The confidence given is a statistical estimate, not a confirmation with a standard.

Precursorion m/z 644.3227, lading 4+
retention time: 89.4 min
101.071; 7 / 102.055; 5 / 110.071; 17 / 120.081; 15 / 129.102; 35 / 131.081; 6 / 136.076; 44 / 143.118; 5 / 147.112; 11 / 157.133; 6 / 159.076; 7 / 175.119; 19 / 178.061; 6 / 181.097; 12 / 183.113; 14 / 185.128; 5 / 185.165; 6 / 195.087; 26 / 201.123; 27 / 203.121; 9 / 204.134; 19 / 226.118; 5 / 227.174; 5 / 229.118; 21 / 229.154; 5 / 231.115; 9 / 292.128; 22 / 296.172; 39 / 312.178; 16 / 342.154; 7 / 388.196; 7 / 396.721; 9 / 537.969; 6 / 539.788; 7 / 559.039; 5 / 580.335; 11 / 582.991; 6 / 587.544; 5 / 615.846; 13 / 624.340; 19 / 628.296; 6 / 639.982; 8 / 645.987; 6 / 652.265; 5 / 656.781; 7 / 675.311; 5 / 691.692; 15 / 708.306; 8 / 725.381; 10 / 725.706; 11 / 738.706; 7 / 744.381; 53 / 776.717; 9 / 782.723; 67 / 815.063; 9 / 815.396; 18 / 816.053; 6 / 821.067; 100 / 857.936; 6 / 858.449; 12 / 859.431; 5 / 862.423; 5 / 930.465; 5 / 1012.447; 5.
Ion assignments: 110.07 is Imm-H, 131.08 is int. GT-28, 136.08 is Imm-Y, 157.13 is int. AL-28, 159.08 is int. GT, 175.12 is y1, 185.13 is int. AL, 201.12 is a2, 229.12 is b2, 296.17 is y4^2+, 580.34 is y10^2+, 615.85 is y11^2+, 624.34 is y16^3+, 691.69 is y18^3+, 708.31 is b13^2+, 725.38 is y19^3+, 744.38 is y20^3+, 782.72 is y21^3+, 821.07 is y22^3+, 858.45 is y7-18
Proposed peptide: IDDGTSDRPYSHALVAGIDRYPR (confidence 0.90)
Modified residues: none
Molecular formula: C111H172N34O37
Theoretical neutral mass: 2573.2623 Da
Error: -0.2 ppm
Matched intensity: 55%
Cleavages seen: 10 of 22
Organism: Homo sapiens
Observed mass: 2573.262 Da
Residues whose order the peaks leave open: S6-D7, R8-H12, L14-D19, R20-P22

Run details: Sampled organism(s): Homo sapiens. The sample: strain: primary erythroid progenitor (CFU-E) cells; material: whole cell lysate; clinical group: healthy donor; treatment: unstimulated, growth factor deprived; method: label-free LC-MS/MS, Q Exactive. Tandem mass spectra were obtained by HCD.